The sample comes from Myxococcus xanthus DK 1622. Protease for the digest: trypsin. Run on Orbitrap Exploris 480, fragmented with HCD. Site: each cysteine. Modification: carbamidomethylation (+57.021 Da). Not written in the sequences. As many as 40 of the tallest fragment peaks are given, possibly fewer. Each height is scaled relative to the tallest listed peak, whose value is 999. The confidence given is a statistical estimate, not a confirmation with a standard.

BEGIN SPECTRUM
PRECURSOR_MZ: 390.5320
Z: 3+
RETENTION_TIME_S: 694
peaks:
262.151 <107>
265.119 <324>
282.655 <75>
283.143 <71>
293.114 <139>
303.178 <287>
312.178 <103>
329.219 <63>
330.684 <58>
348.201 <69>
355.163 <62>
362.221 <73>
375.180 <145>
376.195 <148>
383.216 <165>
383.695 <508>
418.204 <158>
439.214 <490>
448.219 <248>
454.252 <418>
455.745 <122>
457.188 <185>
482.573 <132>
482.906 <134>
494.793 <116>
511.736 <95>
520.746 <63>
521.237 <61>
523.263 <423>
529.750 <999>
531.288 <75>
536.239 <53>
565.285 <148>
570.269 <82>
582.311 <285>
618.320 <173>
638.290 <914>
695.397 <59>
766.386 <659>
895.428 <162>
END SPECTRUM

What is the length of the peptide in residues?
Peptide length = 11 residues.

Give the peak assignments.
y2 +HR = 312.178 | y3 +A = 383.216 | y4 +A = 454.252 | y5 +Q = 582.311 | y6 +L = 695.397 | y6^2 = 348.201 | y9^2 +GSA = 455.745 | y5-17 = 565.285 | y5-17^2 = 283.143 | b5-18 = 457.188 | b6-18 = 570.269

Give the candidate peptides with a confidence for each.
{"QMGSALQAAHR": "99%"}
Apparently also in the isolation window: IYEKDFNSR, 3+, precursor 391.20. Ions: y2 = 262.151 | y3 = 376.195 | y4 = 523.263 | y5 = 638.290 | y6 = 766.386 | y7 = 895.428